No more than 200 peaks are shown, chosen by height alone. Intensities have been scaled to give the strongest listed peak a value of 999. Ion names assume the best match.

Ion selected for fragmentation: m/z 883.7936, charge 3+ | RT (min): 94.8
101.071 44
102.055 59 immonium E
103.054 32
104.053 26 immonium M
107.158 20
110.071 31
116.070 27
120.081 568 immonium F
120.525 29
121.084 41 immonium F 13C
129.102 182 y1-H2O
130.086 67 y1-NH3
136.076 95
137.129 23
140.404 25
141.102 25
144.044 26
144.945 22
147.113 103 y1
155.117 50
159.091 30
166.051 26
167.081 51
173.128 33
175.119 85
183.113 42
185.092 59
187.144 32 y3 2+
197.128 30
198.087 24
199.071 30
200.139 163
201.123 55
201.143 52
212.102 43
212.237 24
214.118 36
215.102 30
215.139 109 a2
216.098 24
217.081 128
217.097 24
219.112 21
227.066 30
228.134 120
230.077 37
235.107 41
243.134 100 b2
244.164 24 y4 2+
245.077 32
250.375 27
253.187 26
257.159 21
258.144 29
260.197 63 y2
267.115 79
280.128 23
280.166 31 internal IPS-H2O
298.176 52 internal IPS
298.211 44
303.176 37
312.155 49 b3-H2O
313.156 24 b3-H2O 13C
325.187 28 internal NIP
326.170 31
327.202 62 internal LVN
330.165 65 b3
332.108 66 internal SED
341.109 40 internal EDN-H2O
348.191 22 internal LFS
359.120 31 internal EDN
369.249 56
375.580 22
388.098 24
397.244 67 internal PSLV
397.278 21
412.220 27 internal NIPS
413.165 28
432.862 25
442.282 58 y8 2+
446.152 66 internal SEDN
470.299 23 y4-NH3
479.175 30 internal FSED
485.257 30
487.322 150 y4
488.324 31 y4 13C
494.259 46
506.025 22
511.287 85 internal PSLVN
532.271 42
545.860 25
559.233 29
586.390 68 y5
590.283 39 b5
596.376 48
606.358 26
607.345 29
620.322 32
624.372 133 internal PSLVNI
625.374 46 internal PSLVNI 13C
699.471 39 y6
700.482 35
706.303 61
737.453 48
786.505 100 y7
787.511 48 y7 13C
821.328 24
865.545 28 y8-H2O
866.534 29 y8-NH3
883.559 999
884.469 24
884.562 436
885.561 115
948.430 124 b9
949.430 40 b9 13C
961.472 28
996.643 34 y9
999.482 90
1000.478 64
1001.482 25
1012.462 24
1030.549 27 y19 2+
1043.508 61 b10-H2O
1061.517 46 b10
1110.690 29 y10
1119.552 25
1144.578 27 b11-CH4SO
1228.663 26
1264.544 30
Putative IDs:
1) LESLM(ox)GSVDLFSEDNIPSLVNILK (confidence 0.99)
Monoisotopic mass: 2648.3619 Da
Error: -1.1 ppm
Bond coverage: 15 of 23
Protein: Myb-binding protein 1A (Mybbp1a, Q7TPV4)
Protein positions: 227-250
Organism: Mus musculus
Neutral mass: 2648.359 Da
Residues whose order the peaks leave open: L1-E2, L4-M5, G6-D9, F11-D14

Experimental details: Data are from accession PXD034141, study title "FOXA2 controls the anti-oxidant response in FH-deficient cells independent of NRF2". Taxon: Mus musculus. Sample details: strain: Fh1-/- clone 1 cell line; material: cells; genotype: Fh1 knockout; time: 48 hours culture; extract: RIME immunoprecipitation, on-bead tryptic digest. Proteins were cut into peptides with trypsin. Fragmentation: HCD; instrument: Q Exactive HF.